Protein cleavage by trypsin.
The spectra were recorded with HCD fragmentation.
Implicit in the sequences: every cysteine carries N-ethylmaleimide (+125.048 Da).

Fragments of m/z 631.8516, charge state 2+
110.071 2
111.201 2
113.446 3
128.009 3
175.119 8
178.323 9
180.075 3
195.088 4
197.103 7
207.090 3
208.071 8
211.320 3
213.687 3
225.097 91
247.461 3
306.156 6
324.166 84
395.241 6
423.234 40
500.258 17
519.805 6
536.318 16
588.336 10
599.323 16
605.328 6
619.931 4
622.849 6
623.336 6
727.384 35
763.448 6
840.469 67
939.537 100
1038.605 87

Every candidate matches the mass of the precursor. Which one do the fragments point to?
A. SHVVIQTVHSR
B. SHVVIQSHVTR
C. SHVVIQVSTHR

Select C (SHVVIQVSTHR). The matched b and y ions number 12 for A, 12 for B and 14 for C.

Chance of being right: 0.99
Annotated peaks: [(175.119, "y1"), (500.258, "y4"), (599.323, "y5"), (727.384, "y6"), (840.469, "y7"), (939.537, "y8"), (1038.605, "y9"), (519.805, "y9++"), (588.336, "y10++"), (225.097, "b2"), (324.166, "b3"), (423.234, "b4"), (536.318, "b5"), (763.448, "b7"), (207.090, "b2-H2O"), (306.156, "b3-H2O"), (197.103, "a2"), (395.241, "a4"), (622.849, "prec-H2O++"), (623.336, "prec-NH3++"), (110.071, "H immonium")]